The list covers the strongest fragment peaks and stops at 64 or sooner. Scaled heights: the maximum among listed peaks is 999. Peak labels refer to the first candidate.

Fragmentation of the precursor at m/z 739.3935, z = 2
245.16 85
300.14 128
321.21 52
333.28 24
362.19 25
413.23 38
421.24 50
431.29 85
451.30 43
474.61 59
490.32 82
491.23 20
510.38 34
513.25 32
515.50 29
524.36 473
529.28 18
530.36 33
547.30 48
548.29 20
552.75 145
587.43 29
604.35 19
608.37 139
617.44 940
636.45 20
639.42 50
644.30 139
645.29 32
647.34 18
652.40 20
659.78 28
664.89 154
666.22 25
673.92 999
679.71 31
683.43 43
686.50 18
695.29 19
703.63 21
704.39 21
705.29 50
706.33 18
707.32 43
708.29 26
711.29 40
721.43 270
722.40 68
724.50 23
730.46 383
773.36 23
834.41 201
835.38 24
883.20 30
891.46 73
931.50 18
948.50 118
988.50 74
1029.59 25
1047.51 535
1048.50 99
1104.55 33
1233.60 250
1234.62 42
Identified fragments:
m/z 245.16: y2
m/z 431.29: y4
m/z 644.30: y7
m/z 773.36: y8
m/z 988.50: y11
m/z 362.19: b1
m/z 490.32: b2
m/z 547.30: b3
m/z 604.35: b4
m/z 705.29: b5
m/z 834.41: b6
m/z 891.46: b7
m/z 948.50: b8
m/z 1047.51: b9
m/z 1104.55: b10
m/z 1233.60: b11
m/z 413.23: y4-H2O
m/z 513.25: y5-NH3
m/z 529.28: b3-H2O
m/z 1029.59: b9-H2O
m/z 730.46: precursor-H2O^2+
m/z 491.23: b2 isotope
m/z 548.29: b3 isotope
m/z 645.29: y7 isotope
m/z 706.33: b5 isotope
m/z 835.38: b6 isotope
m/z 1048.50: b9 isotope
m/z 1234.62: b11 isotope
Possible sequences:
1. (+304.21)-GQGGTEGGVGELI	0.99
Molecular formula: C56[13C]7H105N15[15N]2O23
Mass error: -1.4 ppm
Cleavages seen: 11 of 12
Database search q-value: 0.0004
Protein match: Telomerase Cajal body protein 1 (WRAP53, Q9BUR4)
Measured neutral mass: 1476.772 Da
Order taken from the database: none

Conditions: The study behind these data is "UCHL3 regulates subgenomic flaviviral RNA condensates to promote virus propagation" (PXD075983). Sample: Homo sapiens. Experimental condition: strain: HEK293; material: streptavidin pulldown of cell lysate; extract: biotinylated proteins (BASU proximity labelling, streptavidin enrichment); mixed conditions: ZIKV sfRNA-BoxB or control RNA motif, Zika virus or mock infection. The protease used was trypsin. Fragment spectra were generated by CID and measured on Q Exactive HF. Fragment tolerance: 0.5 m/z.